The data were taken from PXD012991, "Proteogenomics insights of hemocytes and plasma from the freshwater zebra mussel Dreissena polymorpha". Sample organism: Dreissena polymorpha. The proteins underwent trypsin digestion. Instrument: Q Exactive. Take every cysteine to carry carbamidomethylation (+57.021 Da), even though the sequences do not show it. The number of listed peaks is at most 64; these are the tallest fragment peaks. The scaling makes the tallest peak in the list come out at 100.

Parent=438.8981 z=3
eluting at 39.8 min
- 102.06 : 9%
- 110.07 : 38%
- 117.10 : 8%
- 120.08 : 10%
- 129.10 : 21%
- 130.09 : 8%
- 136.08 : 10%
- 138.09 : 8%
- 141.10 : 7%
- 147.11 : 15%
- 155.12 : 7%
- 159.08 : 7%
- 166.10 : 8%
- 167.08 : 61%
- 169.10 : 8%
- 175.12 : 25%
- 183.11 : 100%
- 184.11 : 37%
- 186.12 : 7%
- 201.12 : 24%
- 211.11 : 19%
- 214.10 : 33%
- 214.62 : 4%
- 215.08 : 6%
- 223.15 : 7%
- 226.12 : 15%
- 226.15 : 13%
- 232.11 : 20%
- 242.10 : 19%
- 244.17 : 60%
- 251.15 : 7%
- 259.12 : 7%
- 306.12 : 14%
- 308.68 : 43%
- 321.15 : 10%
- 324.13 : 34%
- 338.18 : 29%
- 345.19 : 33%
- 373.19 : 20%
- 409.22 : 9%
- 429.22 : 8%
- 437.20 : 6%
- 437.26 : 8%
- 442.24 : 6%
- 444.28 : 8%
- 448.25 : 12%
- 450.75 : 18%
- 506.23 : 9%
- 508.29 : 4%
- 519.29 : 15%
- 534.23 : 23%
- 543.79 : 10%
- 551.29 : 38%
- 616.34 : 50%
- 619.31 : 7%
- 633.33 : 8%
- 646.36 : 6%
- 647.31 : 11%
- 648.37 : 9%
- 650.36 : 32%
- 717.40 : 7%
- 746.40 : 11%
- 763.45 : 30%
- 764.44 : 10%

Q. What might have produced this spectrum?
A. EVGEHLVNVYR
Reliability: 0.99

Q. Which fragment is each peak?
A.
m/z 102.06: a1+
m/z 110.07: imm. H
m/z 136.08: imm. Y
m/z 175.12: y1+
m/z 201.12: a2+
m/z 211.11: b2-H2O+
m/z 306.12: int(GEH-H2O)
m/z 321.15: y2-NH3+
m/z 324.13: int(GEH)
m/z 338.18: y2+
m/z 437.26: y3+
m/z 442.24: y7-NH3++
m/z 450.75: y7++
m/z 534.23: b5-H2O+
m/z 543.79: y9++
m/z 551.29: y4+
m/z 633.33: y5-NH3+
m/z 647.31: b6-H2O+
m/z 650.36: y5+
m/z 763.45: y6+

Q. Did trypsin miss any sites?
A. No.

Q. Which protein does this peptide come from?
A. Uncharacterized protein (DPMN_118122, A0A9D4JN80), residues 3208 to 3218.

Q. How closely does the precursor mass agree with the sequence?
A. The m/z should be 438.8982 in theory, so the error is -0.2 ppm.

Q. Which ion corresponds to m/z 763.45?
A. Ion: y6+. m/z: 763.45. Corresponds to the last 6 residues (LVNVYR), charge 1+.